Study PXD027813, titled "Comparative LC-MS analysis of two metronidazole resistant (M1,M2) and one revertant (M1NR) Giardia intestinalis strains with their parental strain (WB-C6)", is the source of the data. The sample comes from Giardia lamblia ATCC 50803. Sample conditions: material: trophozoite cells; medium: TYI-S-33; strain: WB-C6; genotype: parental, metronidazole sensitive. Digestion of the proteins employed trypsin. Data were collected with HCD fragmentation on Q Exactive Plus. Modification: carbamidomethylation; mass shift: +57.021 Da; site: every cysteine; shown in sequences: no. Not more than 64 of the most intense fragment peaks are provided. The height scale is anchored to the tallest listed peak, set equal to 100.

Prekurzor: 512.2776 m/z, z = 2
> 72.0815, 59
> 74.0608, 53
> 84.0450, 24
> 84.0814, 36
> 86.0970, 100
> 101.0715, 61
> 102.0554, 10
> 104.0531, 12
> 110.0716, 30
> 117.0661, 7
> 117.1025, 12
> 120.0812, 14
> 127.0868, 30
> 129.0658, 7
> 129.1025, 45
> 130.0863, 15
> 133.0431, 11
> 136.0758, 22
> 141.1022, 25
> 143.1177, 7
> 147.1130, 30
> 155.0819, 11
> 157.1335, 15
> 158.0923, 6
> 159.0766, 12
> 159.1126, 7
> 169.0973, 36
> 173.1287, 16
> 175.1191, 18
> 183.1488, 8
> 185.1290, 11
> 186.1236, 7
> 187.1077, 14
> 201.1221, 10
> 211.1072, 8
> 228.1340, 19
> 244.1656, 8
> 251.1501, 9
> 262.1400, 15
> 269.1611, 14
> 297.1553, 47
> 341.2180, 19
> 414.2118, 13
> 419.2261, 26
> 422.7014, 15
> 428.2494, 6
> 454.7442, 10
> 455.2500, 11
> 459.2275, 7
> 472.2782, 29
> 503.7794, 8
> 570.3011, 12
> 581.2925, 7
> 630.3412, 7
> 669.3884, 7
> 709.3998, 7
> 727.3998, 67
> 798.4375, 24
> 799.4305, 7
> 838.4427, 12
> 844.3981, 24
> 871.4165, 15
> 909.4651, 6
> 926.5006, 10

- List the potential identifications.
  PAQPSAPIDK
Probability: 99%

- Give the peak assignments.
  m/z 84.0450: Imm-Q-NH3
m/z 84.0814: Imm-K-NH3
m/z 86.0970: Imm-L/I
m/z 101.0715: Imm-Q
m/z 129.1025: y1-H2O
m/z 130.0863: y1-NH3
m/z 141.1022: a2
m/z 147.1130: y1
m/z 169.0973: b2
m/z 262.1400: y2
m/z 269.1611: a3
m/z 297.1553: b3
m/z 419.2261: y8-H2O++
m/z 454.7442: y9-H2O++
m/z 455.2500: y4-NH3
m/z 472.2782: y4
m/z 581.2925: internal PSAPID
m/z 630.3412: y6
m/z 727.3998: y7
m/z 909.4651: y9-NH3
m/z 926.5006: y9

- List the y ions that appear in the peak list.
  y1, y2, y4, y6, y7 and y9.

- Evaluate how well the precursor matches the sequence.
  Compared with the calculated m/z (512.2771), the error amounts to +1.0 ppm.

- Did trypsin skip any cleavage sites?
  None.

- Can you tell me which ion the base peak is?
  At m/z 86.0970 the ion is Imm-L/I, which denotes the immonium ion of leucine or isoleucine.